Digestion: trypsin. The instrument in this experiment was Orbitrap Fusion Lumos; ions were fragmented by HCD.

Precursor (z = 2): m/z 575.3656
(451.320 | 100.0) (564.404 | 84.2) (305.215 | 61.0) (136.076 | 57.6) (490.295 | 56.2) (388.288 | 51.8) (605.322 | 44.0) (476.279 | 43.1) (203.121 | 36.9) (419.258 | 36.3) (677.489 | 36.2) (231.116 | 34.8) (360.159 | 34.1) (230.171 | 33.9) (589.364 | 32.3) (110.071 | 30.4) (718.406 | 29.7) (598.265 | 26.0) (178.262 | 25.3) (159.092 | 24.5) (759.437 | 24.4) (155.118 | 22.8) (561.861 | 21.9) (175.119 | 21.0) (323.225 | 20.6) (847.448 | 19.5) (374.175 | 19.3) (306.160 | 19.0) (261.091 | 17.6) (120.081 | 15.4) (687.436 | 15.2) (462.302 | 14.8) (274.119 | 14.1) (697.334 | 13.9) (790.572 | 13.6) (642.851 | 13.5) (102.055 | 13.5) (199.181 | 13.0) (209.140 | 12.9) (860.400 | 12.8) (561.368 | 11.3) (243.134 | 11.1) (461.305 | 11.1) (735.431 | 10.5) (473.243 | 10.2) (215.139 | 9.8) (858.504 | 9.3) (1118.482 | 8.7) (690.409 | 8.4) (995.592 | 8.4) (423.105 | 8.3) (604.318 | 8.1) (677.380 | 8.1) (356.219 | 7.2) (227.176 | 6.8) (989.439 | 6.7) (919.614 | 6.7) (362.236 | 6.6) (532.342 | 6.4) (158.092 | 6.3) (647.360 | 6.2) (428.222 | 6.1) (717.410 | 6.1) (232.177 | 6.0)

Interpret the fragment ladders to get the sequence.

A neutral mass of 1148.717 Da follows from the precursor at m/z 575.3656 with charge 2+.

y series, read from the C-terminus, beginning at water plus a proton (19.018):
y1 451.320: +432.302 = K(+304.21)
y2 564.404: +113.084 = L/I
y3 677.489: +113.085 = L/I
y4 790.572: +113.083 = L/I
y5 919.614: +129.042 = E
What is left from the last y ion to MH+: 230.11 = a gap consistent with E + T, or M + V

b ions read from the N-terminal end; the starting point is a proton (1.007):
b2 231.116: +230.109 = a gap consistent with E + T, or M + V
b3 360.159: +129.043 = E
b4 473.243: +113.084 = L/I
(MH+ - H2O) less the final b ion: 658.47 = a stretch that the mass alone does not identify

Combined: [230.109]ELLLK(+304.21). These steps give only the mass of each gap. Any L could be I.

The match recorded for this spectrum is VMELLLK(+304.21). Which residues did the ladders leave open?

230.109 Da is VM, whose residues add up to 230.109.
Its calculated mass is 1148.716 Da, and the precursor gives 1148.717.

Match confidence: fairly high
Peak assignments:
* 102.06 = immonium E
* 203.12 = a2
* 231.12 = b2
* 305.22 = cleaved tag
* 356.22 = int(ELL)
* 360.16 = b3
* 374.18 = int(MEL)
* 451.32 = y1
* 473.24 = b4
* 564.40 = y2
* 677.49 = y3
* 790.57 = y4
* 919.61 = y5